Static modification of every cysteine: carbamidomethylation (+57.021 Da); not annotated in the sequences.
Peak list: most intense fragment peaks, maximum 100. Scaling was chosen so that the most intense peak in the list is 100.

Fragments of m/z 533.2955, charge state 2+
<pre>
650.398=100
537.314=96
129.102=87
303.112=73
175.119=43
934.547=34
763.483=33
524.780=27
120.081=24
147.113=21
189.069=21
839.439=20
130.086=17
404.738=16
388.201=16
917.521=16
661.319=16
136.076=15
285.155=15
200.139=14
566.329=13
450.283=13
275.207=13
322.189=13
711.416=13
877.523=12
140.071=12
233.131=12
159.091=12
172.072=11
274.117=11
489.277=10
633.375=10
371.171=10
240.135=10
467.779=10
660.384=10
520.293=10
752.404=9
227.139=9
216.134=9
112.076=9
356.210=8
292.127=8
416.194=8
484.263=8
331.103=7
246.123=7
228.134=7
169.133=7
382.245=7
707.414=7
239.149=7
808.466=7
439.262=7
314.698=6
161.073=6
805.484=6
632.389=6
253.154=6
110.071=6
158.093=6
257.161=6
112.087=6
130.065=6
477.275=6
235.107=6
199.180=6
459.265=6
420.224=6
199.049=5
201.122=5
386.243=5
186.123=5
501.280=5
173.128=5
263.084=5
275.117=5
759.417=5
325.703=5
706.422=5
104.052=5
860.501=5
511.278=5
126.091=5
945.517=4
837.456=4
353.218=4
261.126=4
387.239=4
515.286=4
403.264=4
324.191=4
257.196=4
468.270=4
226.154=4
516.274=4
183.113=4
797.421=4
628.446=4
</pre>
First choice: MGNLLSKFR - very strong, 99%
Chemical formula: C47H80N14O12S; Mass error: -3.4 ppm; Intensity explained: 55%; Bonds covered: 8 of 8; Observed mass: 1064.576 Da; Order not shown by the fragments: none
Peak identities: {"y5": 650.398, "y4": 537.314, "b3": 303.112, "y1": 175.119, "y8": 934.547, "y6": 763.483, "parent-NH3++": 524.780, "imm. F": 120.081, "b2": 189.069, "a4": 388.201, "y8-NH3": 917.521, "int. GNL": 285.155, "int. NL-CO": 200.139, "y3": 450.283, "y2": 322.189, "y7": 877.523, "int. GN": 172.072, "y5-NH3": 633.375, "y8++": 467.779, "y4-NH3": 520.293, "int. SK": 216.134, "b4": 416.194, "int. NL": 228.134, "y6++": 382.245, "y7++": 439.262, "a2": 161.073, "y5-H2O": 632.389, "y1-NH3": 158.093, "imm. R-NH3": 112.087, "y8-NH3++": 459.265, "int. LS": 201.122, "int. LS-CO": 173.128, "a3": 275.117, "y5++": 325.703, "imm. M": 104.052, "y7-NH3": 860.501, "int. LS-H2O": 183.113}

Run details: Sample conditions: run type: standard. Peptide fragmentation: HCD. Sample: chemically synthesised peptides.